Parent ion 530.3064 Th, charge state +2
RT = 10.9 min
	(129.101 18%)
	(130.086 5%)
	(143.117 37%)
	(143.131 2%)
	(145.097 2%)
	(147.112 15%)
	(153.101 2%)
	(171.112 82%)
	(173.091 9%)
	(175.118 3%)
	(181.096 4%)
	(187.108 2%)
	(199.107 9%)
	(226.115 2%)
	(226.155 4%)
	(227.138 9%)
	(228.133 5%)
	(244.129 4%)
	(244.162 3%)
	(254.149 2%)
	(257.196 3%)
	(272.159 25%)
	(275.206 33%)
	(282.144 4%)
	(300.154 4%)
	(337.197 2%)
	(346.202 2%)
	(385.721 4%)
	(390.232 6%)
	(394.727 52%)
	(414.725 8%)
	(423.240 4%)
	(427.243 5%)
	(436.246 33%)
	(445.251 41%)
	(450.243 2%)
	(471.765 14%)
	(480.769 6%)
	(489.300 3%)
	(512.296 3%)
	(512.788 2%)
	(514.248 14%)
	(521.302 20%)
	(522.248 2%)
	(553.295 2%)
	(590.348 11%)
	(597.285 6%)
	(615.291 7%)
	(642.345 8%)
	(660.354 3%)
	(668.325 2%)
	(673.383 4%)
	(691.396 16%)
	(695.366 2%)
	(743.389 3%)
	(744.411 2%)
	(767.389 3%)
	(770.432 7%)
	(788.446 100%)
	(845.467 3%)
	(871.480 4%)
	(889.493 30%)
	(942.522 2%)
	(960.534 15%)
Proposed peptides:
#1 VATPTTVDKK (prob. 99%)
Mods: none | Calculated mass: 1058.5972 Da | Source protein: Nucleolin homolog 1 (nucl-1, O45181) | Protein positions: 345-354 | Protein's organism: Caenorhabditis elegans | Measured neutral mass: 1058.598 Da | Stretches of unproven order: none
Peak assignments: 129.101 [y1-18], 130.086 [y1-17], 143.117 [a2], 145.097 [internal AT-28], 147.112 [y1], 153.101 [b2-18], 171.112 [b2], 173.091 [internal AT], 181.096 [internal TP-18], 199.107 [internal TP], 244.129 [internal DK], 244.162 [a3], 254.149 [b3-18], 257.196 [y2-18], 272.159 [b3], 275.206 [y2], 282.144 [internal TPT-18], 300.154 [internal TPT], 337.197 [y6-18(2+)], 346.202 [y6(2+)], 385.721 [y7-18(2+)], 390.232 [y3], 394.727 [y7(2+)], 436.246 [y8-18(2+)], 445.251 [y8(2+)], 471.765 [y9-18(2+)], 480.769 [y9(2+)], 489.300 [y4], 514.248 [internal PTTVD], 521.302 [precursor-18(2+)], 553.295 [b6-18], 590.348 [y5], 642.345 [internal PTTVDK], 673.383 [y6-18], 691.396 [y6], 767.389 [b8-18], 770.432 [y7-18], 788.446 [y7], 871.480 [y8-18], 889.493 [y8], 942.522 [y9-18], 960.534 [y9]

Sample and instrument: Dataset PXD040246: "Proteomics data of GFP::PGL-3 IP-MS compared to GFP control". The sample analysed here came from Caenorhabditis elegans. The sample: material: embryos; treatment: heat stress (26 °C); extract: GFP-Trap immunoprecipitation. The proteins underwent trypsin digestion. Instrument: Orbitrap Exploris 480; fragmentation: HCD.